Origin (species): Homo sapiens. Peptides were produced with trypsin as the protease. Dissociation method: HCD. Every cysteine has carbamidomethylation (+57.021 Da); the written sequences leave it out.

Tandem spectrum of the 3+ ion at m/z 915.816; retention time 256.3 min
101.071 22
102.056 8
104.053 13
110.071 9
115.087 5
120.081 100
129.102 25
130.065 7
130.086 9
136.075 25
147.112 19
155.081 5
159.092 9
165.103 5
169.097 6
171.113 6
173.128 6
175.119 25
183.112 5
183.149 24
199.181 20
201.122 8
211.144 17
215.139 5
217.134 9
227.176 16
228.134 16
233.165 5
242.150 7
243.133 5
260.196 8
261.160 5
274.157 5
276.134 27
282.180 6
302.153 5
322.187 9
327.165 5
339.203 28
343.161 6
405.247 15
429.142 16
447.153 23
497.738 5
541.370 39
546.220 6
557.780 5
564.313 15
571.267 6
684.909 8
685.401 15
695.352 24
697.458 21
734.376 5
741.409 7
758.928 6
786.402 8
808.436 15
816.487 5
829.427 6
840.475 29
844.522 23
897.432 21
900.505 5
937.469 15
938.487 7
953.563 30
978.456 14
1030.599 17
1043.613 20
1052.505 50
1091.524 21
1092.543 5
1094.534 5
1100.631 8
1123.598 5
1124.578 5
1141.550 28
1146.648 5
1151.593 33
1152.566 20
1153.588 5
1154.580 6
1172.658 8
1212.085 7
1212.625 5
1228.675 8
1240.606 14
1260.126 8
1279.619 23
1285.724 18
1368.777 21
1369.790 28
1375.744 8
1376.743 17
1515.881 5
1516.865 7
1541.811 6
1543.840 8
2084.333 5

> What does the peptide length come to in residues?
Its length is 23 residues.

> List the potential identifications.
* LLPPPICFQGPFVQVDELMEIFR [99%]

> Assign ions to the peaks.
{"120.081": "F immonium", "1052.505": "y8", "175.119": "y1", "695.352": "y5", "1279.619": "y10", "101.071": "Q immonium", "199.181": "a2", "227.176": "b2", "937.469": "y7", "405.247": "internal-LPPP", "808.436": "y6", "564.313": "y4", "104.053": "M immonium", "322.187": "y2", "1260.126": "y21 2+", "102.056": "E immonium", "343.161": "internal-QVD", "1123.598": "b10"}
Further peaks fit a co-eluting peptide: KLEAADLVIFQFPLQWFGVPAILK (3+, m/z 915.20): y1 147.112, y2 260.196, y5 541.370, y7 697.458, b7 741.409, b9 953.563, b10 1100.631